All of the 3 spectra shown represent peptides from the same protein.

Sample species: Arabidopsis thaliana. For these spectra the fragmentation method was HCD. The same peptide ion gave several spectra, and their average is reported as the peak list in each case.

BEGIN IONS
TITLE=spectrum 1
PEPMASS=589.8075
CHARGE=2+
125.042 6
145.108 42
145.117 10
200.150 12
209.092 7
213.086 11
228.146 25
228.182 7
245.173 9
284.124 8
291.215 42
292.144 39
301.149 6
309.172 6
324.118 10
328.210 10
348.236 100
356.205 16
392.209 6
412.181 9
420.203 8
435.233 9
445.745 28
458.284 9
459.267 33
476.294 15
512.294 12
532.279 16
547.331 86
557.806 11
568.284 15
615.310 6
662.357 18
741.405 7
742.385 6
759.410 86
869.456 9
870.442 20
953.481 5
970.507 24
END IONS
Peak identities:
mz,ion
145.108,cleaved tag
213.086,int. PD
284.124,int. PDA
291.215,y1
292.144,b1
348.236,y2
356.205,b2-CH4SO
392.209,a2
412.181,int. QPDA
420.203,b2
435.233,y7-H2O^2
458.284,y3-H2O
459.267,y3-NH3
476.294,y3
547.331,y4
557.806,prec-CH4SO^2
568.284,b4-CH4SO
662.357,y5
741.405,y6-H2O
742.385,y6-NH3
759.410,y6
869.456,y7-H2O
870.442,y7-NH3
Candidate peptides:
- [iTRAQ4plex]-M[Oxidation]QPDAQGK[iTRAQ4plex] | confident

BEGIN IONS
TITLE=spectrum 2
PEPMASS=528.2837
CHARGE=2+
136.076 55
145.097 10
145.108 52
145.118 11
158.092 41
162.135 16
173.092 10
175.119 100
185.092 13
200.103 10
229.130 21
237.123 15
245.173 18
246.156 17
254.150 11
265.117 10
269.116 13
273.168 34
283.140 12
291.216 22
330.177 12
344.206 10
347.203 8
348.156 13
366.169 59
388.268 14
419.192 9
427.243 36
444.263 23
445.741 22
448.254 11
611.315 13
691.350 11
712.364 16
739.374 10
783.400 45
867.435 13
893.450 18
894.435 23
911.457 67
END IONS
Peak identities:
mz,ion
136.076,immonium Y
145.097,int. AT-CO
145.108,cleaved tag
158.092,y1-NH3
173.092,int. AT
175.119,y1
229.130,y2-NH3
237.123,int. TY-CO
245.173,a1
246.156,y2
265.117,int. TY
273.168,b1
330.177,y3-NH3
344.206,b2
347.203,y3
348.156,int. TYT-H2O
366.169,int. TYT
427.243,b3-H2O
448.254,y4
611.315,y5
691.350,b5-H2O
712.364,y6
783.400,y7
Candidate peptides:
- [iTRAQ4plex]-QATYTTAR | confident

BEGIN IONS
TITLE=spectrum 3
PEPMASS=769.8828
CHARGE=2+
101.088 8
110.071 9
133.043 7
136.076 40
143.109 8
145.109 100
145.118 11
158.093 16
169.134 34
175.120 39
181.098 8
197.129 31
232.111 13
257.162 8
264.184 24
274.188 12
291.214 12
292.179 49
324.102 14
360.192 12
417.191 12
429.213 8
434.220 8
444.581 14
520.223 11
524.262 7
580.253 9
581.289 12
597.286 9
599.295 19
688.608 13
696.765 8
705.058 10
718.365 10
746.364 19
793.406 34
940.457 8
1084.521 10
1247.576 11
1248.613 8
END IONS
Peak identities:
mz,ion
133.043,immonium C(cam)
136.076,immonium Y
145.109,cleaved tag
158.093,y1-NH3
169.134,int. PV-CO
175.120,y1
197.129,int. PV
257.162,y2-NH3
264.184,a1
274.188,y2
292.179,b1
324.102,int. YC[Carbamidomethyl]
360.192,int. PVY
417.191,y3-NH3
434.220,y3
520.223,int. PVYC[Carbamidomethyl]
524.262,b3-H2O
580.253,y4-NH3
581.289,b4-H2O
597.286,y4
599.295,b4
718.365,a5
746.364,b5
793.406,y6
1084.521,y9
1247.576,y10
Candidate peptides:
- [iTRAQ4plex]-FYSGFPVYC[Carbamidomethyl]VR | confident

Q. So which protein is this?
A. Mitochondrial dicarboxylate/tricarboxylate transporter DTC (DTC, Q9C5M0).

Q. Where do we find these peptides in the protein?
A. QATYTTAR (76-83), MQPDAQGK (235-242), FYSGFPVYCVR (264-274).

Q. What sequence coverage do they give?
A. 9% (27 of 298 residues).